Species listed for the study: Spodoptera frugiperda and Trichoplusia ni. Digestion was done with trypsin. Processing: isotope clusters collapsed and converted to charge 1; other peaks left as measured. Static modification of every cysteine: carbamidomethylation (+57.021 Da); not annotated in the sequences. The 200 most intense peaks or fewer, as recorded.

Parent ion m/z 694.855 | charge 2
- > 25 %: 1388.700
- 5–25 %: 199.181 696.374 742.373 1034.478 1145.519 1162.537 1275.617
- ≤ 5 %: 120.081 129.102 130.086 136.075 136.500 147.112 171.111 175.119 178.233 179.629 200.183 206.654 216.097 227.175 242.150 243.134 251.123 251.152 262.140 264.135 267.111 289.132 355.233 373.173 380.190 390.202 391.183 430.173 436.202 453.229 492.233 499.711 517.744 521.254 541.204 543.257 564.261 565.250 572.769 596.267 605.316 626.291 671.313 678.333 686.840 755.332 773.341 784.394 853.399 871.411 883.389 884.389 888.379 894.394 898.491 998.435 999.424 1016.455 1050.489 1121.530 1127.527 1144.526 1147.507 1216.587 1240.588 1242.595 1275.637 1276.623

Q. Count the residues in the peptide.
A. The peptide is 11 residues long.

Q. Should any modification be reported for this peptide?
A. None to report.

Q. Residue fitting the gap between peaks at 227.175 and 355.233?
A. The peaks are 128.058 apart, matching glutamine (Q) with residue mass 128.059.

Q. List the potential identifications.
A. LLQYEHLTEDK (prob. 99%)

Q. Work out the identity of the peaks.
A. 147.112 = y1, 262.140 = y2, 391.183 = y3, 492.233 = y4, 605.316 = y5, 742.373 = y6, 871.411 = y7, 1034.478 = y8, 517.744 = y8²⁺, 1162.537 = y9, 1275.617 = y10, 227.175 = b2, 355.233 = b3, 784.394 = b6, 1242.595 = b10, 129.102 = y1-H2O, 130.086 = y1-NH3, 373.173 = y3-H2O, 853.399 = y7-H2O, 1144.526 = y9-H2O, 1145.519 = y9-NH3, 572.769 = y9-H2O²⁺, 199.181 = a2, 1388.700 = precursor, 242.150 = int. LQ, 251.152 = int. HL, 267.111 = int. EH, 380.190 = int. EHL, 430.173 = int. YEH, 543.257 = int. YEHL, 136.075 = imm(Y), 200.183 = a2 iso1, 1276.623 = y10 iso1

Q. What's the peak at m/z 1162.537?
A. m/z 1162.537 corresponds to y9, i.e. the last 9 residues (QYEHLTEDK), charge 1+.

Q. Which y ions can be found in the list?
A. y1, y2, y3, y4, y5, y6, y7, y8, y9 and y10.

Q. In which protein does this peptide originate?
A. Probable serine hydrolase (LOC113498527, A0A7E5W1G3, Trichoplusia ni), residues 167 to 177.

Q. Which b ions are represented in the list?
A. b2, b3, b6 and b10.